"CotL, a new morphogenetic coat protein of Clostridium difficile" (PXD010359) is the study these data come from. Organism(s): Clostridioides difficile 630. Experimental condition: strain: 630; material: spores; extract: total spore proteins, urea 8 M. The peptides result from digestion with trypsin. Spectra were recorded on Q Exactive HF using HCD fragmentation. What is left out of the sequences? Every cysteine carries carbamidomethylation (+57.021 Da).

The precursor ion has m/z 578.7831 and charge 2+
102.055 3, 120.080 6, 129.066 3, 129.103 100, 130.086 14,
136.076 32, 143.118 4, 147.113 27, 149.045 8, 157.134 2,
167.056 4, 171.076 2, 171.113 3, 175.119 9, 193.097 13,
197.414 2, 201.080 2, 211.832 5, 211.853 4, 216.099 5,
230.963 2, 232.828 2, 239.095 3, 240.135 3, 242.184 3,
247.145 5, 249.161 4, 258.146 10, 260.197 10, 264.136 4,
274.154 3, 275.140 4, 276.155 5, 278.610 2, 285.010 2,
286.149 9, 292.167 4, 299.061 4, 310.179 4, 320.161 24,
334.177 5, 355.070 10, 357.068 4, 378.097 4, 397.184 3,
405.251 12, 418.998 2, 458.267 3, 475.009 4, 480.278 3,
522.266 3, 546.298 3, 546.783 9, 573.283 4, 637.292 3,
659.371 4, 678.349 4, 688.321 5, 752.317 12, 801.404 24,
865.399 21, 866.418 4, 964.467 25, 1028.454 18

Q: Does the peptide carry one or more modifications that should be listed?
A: Yes, it has oxidation on M6.

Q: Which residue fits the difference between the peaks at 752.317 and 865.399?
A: Between the peaks lies a gap of 113.082, matching leucine or isoleucine (L/I), for which the residue mass is 113.084.

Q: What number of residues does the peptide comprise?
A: The peptide has 9 residues.

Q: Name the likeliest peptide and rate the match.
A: KYIDDM[+15.9949]VEK
Confidence: 0.99

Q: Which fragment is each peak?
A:
102.06,E immonium
129.10,y1-H2O
130.09,y1-NH3
136.08,Y immonium
147.11,y1
258.15,y2-H2O
274.15,b2-H2O
275.14,b2-NH3
276.16,y2
292.17,b2
378.10,DDM[+15.9949] internal
405.25,b3
522.27,y4
546.78,p-CH4SO^2+
637.29,y5
688.32,y6-CH4SO
752.32,y6
801.40,y7-CH4SO
865.40,y7
964.47,y8-CH4SO
1028.45,y8

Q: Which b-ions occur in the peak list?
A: b2 and b3.